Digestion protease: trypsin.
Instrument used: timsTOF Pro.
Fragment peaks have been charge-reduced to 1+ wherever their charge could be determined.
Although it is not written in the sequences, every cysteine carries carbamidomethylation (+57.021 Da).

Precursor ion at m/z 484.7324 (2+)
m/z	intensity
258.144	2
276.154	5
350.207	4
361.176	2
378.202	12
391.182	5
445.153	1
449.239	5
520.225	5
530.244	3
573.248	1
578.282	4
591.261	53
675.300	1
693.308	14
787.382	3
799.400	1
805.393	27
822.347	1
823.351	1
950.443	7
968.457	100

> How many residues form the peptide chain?
It has 7 residues.

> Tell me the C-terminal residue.
Lysine, symbol K.

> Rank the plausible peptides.
YK[+86.0368]AEDEK
P(correct): 0.90
Other contenders: none close

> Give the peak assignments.
mz,ion
258.144,y2-H2O
276.154,y2
350.207,a2
361.176,b2-NH3
378.202,b2
391.182,y3
445.153,internal-AEDE
449.239,b3
520.225,y4
530.244,internal-K[+86.0368]AED
573.248,y5-H2O
578.282,b4
591.261,y5
675.300,b5-H2O
693.308,b5
787.382,y6-H2O
805.393,y6
822.347,b6
968.457,parent

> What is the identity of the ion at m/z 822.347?
You are looking at b6 at m/z 822.347, which corresponds to the first 6 residues (YKAEDE), charge 1+.

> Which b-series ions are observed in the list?
b2, b3, b4, b5 and b6.